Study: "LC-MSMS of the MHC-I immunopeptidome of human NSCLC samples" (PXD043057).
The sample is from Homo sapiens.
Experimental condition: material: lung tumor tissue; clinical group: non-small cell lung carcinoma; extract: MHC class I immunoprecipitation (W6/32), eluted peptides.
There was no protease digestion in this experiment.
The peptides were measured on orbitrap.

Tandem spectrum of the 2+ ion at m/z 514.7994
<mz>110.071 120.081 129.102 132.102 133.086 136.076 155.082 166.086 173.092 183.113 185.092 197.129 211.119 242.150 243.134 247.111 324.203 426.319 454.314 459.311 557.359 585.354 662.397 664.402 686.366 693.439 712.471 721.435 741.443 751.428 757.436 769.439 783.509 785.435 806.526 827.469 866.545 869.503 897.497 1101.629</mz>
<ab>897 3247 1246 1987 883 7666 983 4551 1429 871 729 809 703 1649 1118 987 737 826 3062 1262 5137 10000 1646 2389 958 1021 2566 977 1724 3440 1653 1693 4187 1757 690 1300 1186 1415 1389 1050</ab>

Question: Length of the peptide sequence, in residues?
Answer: It contains 9 residues.

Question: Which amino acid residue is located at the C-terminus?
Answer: Leucine or isoleucine [L/I].

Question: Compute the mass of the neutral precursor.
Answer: Neutral mass: 1027.584 Da; formula: (m/z − 1.00728) × 2.

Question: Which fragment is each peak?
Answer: 132.10: y1, 454.31: b4, 585.35: b5, 769.44: b7, 897.50: b8, 242.15: y2-H2O, 243.13: y2-NH3, 211.12: b2-NH3, 324.20: b3-NH3, 664.40: b6-H2O, 751.43: b7-H2O, 426.32: a4, 557.36: a5, 741.44: a7, 869.50: a8

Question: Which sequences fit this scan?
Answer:
1) ARLLMPSQL - 99%

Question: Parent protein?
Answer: DNA damage-inducible transcript 4 protein (DDIT4, Q9NX09), residues 115 to 123.

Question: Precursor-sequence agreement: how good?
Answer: Taking 514.7997 as the calculated m/z, the error equals -0.6 ppm.

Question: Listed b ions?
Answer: b4, b5, b7 and b8.

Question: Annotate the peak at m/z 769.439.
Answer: For m/z 769.439, the assignment is b7: the first 7 residues (ARLLMPS), charge 1+.